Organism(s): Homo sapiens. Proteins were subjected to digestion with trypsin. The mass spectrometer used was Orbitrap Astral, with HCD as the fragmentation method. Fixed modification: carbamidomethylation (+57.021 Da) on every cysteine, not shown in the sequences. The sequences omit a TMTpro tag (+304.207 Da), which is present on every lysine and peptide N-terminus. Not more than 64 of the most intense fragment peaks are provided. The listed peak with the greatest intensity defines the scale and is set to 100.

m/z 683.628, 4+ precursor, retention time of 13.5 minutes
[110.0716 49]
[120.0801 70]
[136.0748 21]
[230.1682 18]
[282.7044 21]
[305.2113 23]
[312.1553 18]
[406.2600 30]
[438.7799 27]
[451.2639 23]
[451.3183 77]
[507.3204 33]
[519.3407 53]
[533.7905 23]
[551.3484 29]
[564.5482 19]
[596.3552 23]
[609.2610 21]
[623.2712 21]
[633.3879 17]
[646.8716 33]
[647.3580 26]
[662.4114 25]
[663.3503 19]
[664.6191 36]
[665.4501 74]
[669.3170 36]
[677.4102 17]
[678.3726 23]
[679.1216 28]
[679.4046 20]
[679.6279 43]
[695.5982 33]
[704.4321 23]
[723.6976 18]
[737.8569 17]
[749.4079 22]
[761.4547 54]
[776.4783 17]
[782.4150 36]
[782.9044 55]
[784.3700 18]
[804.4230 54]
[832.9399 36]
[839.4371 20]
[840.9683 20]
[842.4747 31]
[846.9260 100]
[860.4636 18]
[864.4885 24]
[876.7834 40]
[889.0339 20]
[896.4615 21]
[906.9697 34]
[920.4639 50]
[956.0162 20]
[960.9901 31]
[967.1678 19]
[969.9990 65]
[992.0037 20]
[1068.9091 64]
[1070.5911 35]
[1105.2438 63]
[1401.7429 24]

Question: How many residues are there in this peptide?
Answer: Residues: 17.

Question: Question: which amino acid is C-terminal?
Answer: Lysine (K)

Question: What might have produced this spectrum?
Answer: VFQYIDLHQDEFVQTLK 99%

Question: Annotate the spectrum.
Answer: [(110.0716, "Imm-H"), (120.0801, "Imm-F"), (136.0748, "Imm-Y"), (282.7044, "y2 2+"), (305.2113, "intact tag"), (451.3183, "y1"), (551.3484, "b2"), (665.4501, "y3"), (679.1216, "prec-H2O 4+"), (679.4046, "b3"), (776.4783, "y4-NH3"), (782.4150, "b10 2+"), (842.4747, "b4"), (846.9260, "b11 2+"), (920.4639, "b12 2+"), (960.9901, "b13-H2O 2+"), (969.9990, "b13 2+"), (1070.5911, "b6")]

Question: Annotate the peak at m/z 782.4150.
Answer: m/z 782.4150 represents b10 2+, namely the first 10 residues (VFQYIDLHQD), charge 2+.